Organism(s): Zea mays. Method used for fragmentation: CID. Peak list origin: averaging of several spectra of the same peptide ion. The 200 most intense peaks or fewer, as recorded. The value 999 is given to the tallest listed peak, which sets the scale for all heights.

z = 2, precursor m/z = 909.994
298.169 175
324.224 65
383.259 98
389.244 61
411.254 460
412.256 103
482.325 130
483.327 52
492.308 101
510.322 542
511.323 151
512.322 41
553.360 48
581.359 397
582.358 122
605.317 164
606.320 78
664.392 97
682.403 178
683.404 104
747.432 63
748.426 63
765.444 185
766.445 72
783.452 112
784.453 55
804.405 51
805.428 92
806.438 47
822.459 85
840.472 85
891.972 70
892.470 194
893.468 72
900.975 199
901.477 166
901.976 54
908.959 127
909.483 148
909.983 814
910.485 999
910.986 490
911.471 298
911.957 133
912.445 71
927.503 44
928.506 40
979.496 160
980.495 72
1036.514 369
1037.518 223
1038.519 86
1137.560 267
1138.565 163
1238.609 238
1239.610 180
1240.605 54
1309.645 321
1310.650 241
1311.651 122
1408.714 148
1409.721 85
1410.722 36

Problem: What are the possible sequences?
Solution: {"SPLLVATTGSSTVSETLR": 0.99}

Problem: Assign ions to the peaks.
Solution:
- b3, 298.169
- internal PLL, 324.224
- a4, 383.259
- y3, 389.244
- b4, 411.254
- b4 13C, 412.256
- a5, 482.325
- a5 13C, 483.327
- b5-18, 492.308
- b5, 510.322
- b5 13C, 511.323
- b5 13C2, 512.322
- a6, 553.360
- b6, 581.359
- b6 13C, 582.358
- y5, 605.317
- y5 13C, 606.320
- b7-18, 664.392
- b7, 682.403
- b7 13C, 683.404
- b8-18, 765.444
- b8-18 13C, 766.445
- b8, 783.452
- b8 13C, 784.453
- y7, 805.428
- y7 13C, 806.438
- b9-18, 822.459
- b9, 840.472
- y8, 892.470
- y8 13C, 893.468
- p-18(2+), 900.975
- p-18(2+) 13C, 901.477
- p-18(2+) 13C2, 901.976
- p(2+), 909.983
- p(2+) 13C, 910.485
- p(2+) 13C2, 910.986
- b10, 927.503
- b10 13C, 928.506
- y9, 979.496
- y9 13C, 980.495
- y10, 1036.514
- y10 13C, 1037.518
- y10 13C2, 1038.519
- y11, 1137.560
- y11 13C, 1138.565
- y12, 1238.609
- y12 13C, 1239.610
- y12 13C2, 1240.605
- y13, 1309.645
- y13 13C, 1310.650
- y13 13C2, 1311.651
- y14, 1408.714
- y14 13C, 1409.721
- y14 13C2, 1410.722

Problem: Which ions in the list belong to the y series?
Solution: y3, y5, y7, y8, y9, y10, y11, y12, y13 and y14.